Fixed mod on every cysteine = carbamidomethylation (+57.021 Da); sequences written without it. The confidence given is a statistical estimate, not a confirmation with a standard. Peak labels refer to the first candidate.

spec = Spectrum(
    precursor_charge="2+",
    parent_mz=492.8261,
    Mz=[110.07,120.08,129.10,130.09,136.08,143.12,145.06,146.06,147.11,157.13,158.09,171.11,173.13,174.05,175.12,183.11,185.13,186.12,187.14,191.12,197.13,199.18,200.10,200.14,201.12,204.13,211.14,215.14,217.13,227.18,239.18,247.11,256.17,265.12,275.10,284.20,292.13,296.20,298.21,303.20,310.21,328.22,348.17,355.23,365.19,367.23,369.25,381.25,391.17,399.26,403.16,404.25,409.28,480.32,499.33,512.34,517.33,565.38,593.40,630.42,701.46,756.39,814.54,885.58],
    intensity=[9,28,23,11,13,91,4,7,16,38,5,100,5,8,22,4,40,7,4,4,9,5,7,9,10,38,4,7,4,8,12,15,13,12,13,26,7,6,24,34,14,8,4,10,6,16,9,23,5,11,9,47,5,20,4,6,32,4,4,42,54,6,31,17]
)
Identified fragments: 171.11 is b2, 143.12 is a2, 701.46 is y7, 404.25 is y4, 630.42 is y6, 185.13 is int(AL), 204.13 is y2, 157.13 is int(AL-28), 303.20 is y3, 517.33 is y5, 814.54 is y8, 284.20 is b3, 298.21 is int(LAL), 129.10 is y1-18, 885.58 is y9, 147.11 is y1, 310.21 is int(LLT-18), 256.17 is int(ALA), 399.26 is y8-17^2, 130.09 is y1-17, 201.12 is int(TV), 355.23 is b4, 197.13 is int(LT-18), 369.25 is int(ALAL), 328.22 is int(LLT), 227.18 is int(LL), 215.14 is int(LT), 186.12 is y2-18, 173.13 is int(TV-28), 199.18 is int(LL-28), 499.33 is y5-18, 187.14 is int(LT-28), 183.11 is int(TV-18)
Matches: {"VALALLTVGK": "99%"}
Formula: C46H85N11O12; Explained intensity: 73%; Bonds covered: 9 of 9; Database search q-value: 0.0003; Order taken from the database: none

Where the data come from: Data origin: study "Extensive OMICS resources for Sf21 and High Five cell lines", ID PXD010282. Species listed for the study: Spodoptera frugiperda and Trichoplusia ni. Sample conditions: strain: Sf21; material: cells; extract: tryptic peptides, high pH reversed-phase prefractionated; method: MaxQuant Andromeda peak list, HCD FTMS. Proteins were proteolysed with trypsin. Fragment peaks have been charge-reduced to 1+ wherever their charge could be determined.